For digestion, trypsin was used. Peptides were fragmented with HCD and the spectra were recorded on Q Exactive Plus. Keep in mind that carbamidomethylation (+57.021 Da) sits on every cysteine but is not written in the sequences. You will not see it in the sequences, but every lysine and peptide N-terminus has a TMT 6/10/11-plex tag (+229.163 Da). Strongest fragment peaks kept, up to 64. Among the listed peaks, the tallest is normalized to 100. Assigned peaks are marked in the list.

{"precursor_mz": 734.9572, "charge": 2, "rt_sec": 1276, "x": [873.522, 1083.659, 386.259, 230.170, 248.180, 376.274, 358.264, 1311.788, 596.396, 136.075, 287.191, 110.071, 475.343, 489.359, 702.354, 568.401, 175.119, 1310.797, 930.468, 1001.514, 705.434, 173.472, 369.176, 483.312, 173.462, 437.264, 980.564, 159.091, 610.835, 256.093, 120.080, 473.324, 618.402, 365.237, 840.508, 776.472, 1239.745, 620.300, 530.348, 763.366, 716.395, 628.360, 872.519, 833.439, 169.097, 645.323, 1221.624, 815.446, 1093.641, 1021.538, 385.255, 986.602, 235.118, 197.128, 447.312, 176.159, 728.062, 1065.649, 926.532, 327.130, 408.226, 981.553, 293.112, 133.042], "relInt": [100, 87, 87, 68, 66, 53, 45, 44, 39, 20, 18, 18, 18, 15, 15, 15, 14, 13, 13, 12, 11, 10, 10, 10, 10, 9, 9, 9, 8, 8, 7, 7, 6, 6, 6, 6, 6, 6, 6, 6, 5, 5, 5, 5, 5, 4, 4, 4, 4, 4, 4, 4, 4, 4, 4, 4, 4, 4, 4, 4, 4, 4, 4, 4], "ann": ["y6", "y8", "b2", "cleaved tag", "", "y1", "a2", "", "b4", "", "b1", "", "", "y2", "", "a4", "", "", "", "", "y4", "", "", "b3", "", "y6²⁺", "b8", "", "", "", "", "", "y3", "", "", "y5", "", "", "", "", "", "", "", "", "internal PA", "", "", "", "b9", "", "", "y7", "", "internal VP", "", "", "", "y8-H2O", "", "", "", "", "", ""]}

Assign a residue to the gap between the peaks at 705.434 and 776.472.
With a residue mass of 71.037, alanine (A) matches the gap of 71.038.

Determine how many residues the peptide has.
10 residues.

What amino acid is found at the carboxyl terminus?
K = lysine.

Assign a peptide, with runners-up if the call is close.
GVPIPASEIK (very strong, 99%)

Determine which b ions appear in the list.
b1, b2, b3, b4, b8 and b9.

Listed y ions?
y1, y2, y3, y4, y5, y6, y7 and y8.

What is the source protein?
Uncharacterized protein (CTHT_0046820, G0S9R2, Chaetomium thermophilum), residues 51 to 60.

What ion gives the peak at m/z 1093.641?
m/z 1093.641 is b9: the first 9 residues (GVPIPASEI), charge 1+.